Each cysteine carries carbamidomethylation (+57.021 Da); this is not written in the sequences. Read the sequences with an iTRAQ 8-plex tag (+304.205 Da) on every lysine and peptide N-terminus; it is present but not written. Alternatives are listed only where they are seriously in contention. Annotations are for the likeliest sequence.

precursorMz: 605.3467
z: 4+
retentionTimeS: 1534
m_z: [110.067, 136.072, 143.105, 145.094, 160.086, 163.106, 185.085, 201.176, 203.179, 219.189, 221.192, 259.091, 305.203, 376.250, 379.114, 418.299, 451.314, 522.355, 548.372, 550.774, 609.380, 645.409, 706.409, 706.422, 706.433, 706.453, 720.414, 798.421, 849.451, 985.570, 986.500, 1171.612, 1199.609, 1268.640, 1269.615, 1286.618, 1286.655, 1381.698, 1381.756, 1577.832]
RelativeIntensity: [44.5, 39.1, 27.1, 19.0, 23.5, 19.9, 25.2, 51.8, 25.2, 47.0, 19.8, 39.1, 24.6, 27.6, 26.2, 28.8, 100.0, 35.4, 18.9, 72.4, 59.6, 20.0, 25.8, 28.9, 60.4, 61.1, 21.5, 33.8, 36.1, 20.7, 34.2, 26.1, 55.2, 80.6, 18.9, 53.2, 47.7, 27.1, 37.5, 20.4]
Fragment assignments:
m/z 305.203: y3++
m/z 376.250: b1
m/z 451.314: y1
m/z 522.355: y2
m/z 550.774: b7++
m/z 609.380: y3
m/z 706.433: y4
m/z 720.414: b4
m/z 798.421: b12-H2O++
m/z 849.451: b5
m/z 986.500: b6
m/z 1171.612: a8
m/z 1199.609: b8
m/z 1268.640: b9-H2O
m/z 1269.615: b9-NH3
m/z 1286.655: b9
m/z 1381.698: b10-H2O
Proposed peptide: ALCAEHNVSLLTVPSAK (99%)
PTMs: only the fixed ones
Chemical formula: C92[13C]14H180N28[15N]2O31S
Monoisotopic mass: 2417.3562 Da
Precursor error: +0.6 ppm
Matched intensity: 51%
Backbone bonds with an ion: 11 of 16
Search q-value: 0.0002
Measured neutral mass: 2417.358 Da

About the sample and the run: Sample source (organism): Arachis hypogaea. Sample details: run type: fraction series; material: shell; extract: high-pH reversed-phase peptide fraction; itraq channels: mixed treatment conditions. Digestion protease: trypsin. The instrument was TripleTOF 5600.